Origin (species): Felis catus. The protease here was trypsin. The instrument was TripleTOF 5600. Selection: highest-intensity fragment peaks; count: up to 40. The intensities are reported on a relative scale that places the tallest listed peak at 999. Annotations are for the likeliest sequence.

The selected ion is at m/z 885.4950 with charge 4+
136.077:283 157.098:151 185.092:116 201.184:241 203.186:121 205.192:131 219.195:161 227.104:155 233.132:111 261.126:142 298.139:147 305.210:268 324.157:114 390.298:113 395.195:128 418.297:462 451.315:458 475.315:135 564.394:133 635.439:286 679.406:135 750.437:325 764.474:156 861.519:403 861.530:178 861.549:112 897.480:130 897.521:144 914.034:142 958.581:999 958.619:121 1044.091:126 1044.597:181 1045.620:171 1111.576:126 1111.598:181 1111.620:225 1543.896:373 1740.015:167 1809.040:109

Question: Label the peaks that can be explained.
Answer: y1 = 451.315, y2 = 564.394, y3 = 635.439, y4 = 764.474, y5 = 861.530, y6 = 958.581, y7 = 1045.620, b1 = 418.297, b2 = 475.315, b4 = 679.406, b5 = 750.437, b6 = 897.521, b8 = 1111.620, b9 = 1543.896, b11 = 1740.015, b12(2+) = 914.034, b14(2+) = 1044.091, b11-H2O(2+) = 861.519, b12-H2O = 1809.040, a1 = 390.298, int. SP-CO = 157.098, int. SP = 185.092, int. PEA = 298.139, imm(Y) = 136.077, intact tag = 305.210, b14(2+) iso1 = 1044.597

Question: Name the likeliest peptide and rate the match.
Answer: (+304.21)-IGFGAFVDK(+304.21)PVSPYMYISPPEALK(+304.21)
P(correct): 0.99
Not ruled out: n/a

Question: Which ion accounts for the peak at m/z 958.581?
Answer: You are looking at y6 at m/z 958.581, which corresponds to the last 6 residues (PPEALK), charge 1+.